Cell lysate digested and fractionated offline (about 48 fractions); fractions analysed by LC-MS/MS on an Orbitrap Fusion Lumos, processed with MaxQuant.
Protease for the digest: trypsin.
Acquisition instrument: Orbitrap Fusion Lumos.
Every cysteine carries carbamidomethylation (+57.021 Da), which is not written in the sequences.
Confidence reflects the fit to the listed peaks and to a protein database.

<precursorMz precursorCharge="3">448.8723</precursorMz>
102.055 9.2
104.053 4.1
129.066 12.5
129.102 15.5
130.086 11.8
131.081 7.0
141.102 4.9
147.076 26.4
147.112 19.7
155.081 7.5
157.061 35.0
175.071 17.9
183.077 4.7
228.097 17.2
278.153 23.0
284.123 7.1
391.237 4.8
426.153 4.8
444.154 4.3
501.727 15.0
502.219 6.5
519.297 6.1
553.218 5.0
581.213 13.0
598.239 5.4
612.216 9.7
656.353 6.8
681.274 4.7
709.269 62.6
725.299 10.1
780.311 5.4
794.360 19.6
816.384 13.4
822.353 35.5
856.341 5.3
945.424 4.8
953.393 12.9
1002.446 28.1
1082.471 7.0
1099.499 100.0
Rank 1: SSAPGECHQIMK
Estimated confidence: almost certain
Modifications: only the fixed ones | Calculated monoisotopic mass: 1343.5962 Da | Cleavages seen: 10 of 11 | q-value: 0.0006
Annotated peaks: 102.055 imm. E; 104.053 imm. M; 129.102 y(1)-H2O+; 130.086 y(1)-NH3+; 147.076 a(2)+; 147.112 y(1)+; 155.081 internal-PG; 157.061 b(2)-H2O+; 175.071 b(2)+; 228.097 b(3)-H2O+; 278.153 y(2)+; 284.123 internal-PGE; 391.237 y(3)+; 426.153 internal-CHQ; 444.154 internal-PGEC; 501.727 y(8)++; 519.297 y(4)+; 581.213 internal-PGECH; 656.353 y(5)+; 709.269 internal-PGECHQ; 816.384 y(6)+; 945.424 y(7)+; 1002.446 y(8)+; 1082.471 y(9)-NH3+; 1099.499 y(9)+